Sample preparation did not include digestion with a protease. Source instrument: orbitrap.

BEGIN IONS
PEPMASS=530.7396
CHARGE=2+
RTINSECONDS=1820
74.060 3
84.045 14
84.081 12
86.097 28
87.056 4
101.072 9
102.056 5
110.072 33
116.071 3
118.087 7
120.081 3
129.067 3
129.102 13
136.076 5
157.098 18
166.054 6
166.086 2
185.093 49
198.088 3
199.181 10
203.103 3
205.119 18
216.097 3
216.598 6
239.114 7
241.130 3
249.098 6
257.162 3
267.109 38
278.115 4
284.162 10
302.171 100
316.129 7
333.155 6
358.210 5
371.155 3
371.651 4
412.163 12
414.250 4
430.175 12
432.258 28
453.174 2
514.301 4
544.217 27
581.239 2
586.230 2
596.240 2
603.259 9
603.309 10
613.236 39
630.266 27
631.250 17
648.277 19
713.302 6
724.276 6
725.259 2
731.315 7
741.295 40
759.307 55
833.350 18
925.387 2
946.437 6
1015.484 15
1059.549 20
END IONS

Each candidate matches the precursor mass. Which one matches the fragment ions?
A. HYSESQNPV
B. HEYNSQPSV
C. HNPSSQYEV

Answer: B
Matches (b and y ions) = 1 for A, 9 for B and 1 for C.

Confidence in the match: 0.99
Ions assigned:
84.045  Imm-E-H2O
87.056  Imm-N
101.072  Imm-Q
102.056  Imm-E
110.072  Imm-H
118.087  y(1)
136.076  Imm-Y
157.098  int. PS-CO
185.093  int. PS
198.088  int. SQ-H2O
205.119  y(2)
216.097  int. SQ
239.114  a(2)
249.098  b(2)-H2O
267.109  b(2)
278.115  int. YN
284.162  y(3)-H2O
302.171  y(3)
316.129  b(5) 2+
371.155  b(6)-H2O 2+
412.163  b(3)-H2O
430.175  b(3)
544.217  b(4)
613.236  b(5)-H2O
631.250  b(5)
731.315  a(6)
741.295  b(6)-H2O
759.307  b(6)
925.387  b(8)-H2O